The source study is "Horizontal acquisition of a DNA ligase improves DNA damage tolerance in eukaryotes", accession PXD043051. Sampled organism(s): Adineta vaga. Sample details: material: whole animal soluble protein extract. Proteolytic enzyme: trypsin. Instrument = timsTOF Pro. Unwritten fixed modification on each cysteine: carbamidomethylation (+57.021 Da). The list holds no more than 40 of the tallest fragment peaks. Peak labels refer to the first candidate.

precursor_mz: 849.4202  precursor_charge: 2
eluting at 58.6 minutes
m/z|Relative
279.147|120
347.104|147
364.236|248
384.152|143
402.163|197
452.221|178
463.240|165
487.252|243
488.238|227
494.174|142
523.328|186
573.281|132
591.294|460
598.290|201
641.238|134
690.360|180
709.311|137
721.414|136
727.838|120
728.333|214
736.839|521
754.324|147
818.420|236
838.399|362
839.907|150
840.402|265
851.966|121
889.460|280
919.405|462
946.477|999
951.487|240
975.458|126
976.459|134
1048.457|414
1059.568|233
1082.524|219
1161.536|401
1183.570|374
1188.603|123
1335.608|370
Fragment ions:
| m/z | ion |
|---|---|
| 384.152 | b4-H2O |
| 402.163 | b4 |
| 452.221 | y4 |
| 598.290 | b6-H2O |
| 838.399 | y8 |
| 840.402 | parent-H2O++ |
| 951.487 | y9 |
| 975.458 | b9 |
| 976.459 | b9 isotope |
| 1082.524 | y10 |
| 1183.570 | y11 |
Candidate: ADNTLTMIDTGIGM(+15.99)TK
P(correct): 0.90
Other contenders: none
Formula: C69H120N18O27S2
Further peaks fit a co-eluting peptide: FFGCELGAQVQMNAK [z=2] - y5 591.294, b5 641.238, y6 690.360, b6 754.324, y7 818.420, y8 889.460, y9 946.477, y10 1059.568, y11 1188.603